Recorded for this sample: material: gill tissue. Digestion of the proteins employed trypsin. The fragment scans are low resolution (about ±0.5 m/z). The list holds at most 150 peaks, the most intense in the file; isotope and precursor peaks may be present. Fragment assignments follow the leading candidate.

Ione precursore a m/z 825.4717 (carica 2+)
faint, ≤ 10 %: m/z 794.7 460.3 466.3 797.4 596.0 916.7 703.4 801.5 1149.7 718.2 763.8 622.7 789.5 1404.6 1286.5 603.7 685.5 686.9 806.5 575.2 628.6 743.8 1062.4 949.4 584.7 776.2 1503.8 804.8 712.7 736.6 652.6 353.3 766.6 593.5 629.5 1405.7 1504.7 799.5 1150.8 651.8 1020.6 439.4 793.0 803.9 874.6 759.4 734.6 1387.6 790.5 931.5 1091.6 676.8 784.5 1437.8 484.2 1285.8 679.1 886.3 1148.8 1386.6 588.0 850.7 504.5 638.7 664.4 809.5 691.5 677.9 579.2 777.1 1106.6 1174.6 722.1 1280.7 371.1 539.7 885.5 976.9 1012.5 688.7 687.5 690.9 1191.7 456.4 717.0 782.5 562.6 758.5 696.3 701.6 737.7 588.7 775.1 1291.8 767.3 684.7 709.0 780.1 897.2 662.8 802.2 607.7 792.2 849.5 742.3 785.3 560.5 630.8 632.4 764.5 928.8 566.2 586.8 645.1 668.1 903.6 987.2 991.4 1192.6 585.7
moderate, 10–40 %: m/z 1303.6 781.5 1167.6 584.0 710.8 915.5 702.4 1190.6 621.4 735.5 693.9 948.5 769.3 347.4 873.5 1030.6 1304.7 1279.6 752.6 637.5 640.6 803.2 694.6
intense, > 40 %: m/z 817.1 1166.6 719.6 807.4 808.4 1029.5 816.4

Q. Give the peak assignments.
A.
347.4	y3 +TVK
460.3	y4 +I
702.4	y6 +NQ
801.5	y7 +V
915.5	y8 +N
1029.5	y9 +N
1166.6	y10 +H
584.0	y10^2
1279.6	y11 +I
640.6	y11^2
1437.8	y13 +GT
719.6	y13^2
371.1	b4
484.2	b5 +I
621.4	b6 +H
735.5	b7 +N
849.5	b8 +N
948.5	b9 +V
1190.6	b11 +NQ
596.0	b11^2
1303.6	b12 +I
1503.8	b14 +TV
752.6	b14^2
784.5	y7-NH3
1012.5	y9-NH3
1149.7	y10-NH3
353.3	b4-H2O
466.3	b5-H2O
931.5	b9-NH3
816.4	p-H2O^2
703.4	y6 13C
736.6	b7 13C
785.3	y7-NH3 13C
916.7	y8 13C
949.4	b9 13C
1030.6	y9 13C
1150.8	y10-NH3 13C
1167.6	y10 13C
1191.7	b11 13C
1280.7	y11 13C
1304.7	b12 13C
1504.7	b14 13C

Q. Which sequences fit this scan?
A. IVGTIHNNVNQITVK
How sure: 99%

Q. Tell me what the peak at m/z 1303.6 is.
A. Assignment for m/z 1303.6: b12, i.e. the first 12 residues (IVGTIHNNVNQI), charge 1+.

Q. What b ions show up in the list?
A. b4, b5, b6, b7, b8, b9, b11, b12 and b14.

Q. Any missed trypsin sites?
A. Zero.